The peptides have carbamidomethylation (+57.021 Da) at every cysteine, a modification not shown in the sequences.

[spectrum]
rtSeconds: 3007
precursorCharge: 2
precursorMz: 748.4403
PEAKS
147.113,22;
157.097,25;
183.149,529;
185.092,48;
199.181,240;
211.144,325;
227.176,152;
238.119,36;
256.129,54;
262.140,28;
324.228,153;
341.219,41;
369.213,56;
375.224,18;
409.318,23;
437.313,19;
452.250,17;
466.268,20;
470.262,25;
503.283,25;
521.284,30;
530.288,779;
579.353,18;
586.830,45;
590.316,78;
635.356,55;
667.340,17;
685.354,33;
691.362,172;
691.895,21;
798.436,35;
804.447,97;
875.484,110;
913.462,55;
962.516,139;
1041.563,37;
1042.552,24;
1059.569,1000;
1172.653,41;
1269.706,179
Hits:
1. LLPLPSAITSQLDK [99%]
Theoretical neutral mass: 1494.8657 Da
Precursor error: +0.2 ppm
Fragment annotation: 147.11 is y1; 157.10 is PS-CO internal; 183.15 is LP-CO internal; 185.09 is PS internal; 199.18 is a2; 211.14 is LP internal; 227.18 is b2; 238.12 is PSA-H2O internal; 256.13 is PSA internal; 262.14 is y2; 324.23 is b3; 369.21 is LPSA internal; 375.22 is y3; 409.32 is a4; 437.31 is b4; 466.27 is PLPSA internal; 470.26 is PSAIT internal; 503.28 is y4; 521.28 is y10-H2O(2+); 530.29 is y10(2+); 579.35 is PLPSAI internal; 586.83 is y11(2+); 590.32 is y5; 635.36 is y12(2+); 691.36 is y6; 691.90 is y13(2+); 804.45 is y7; 875.48 is y8; 962.52 is y9; 1041.56 is y10-H2O; 1059.57 is y10; 1172.65 is y11; 1269.71 is y12

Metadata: Sample conditions: run type: standard. Acquired with HCD fragmentation. The sample consists of synthetic peptides.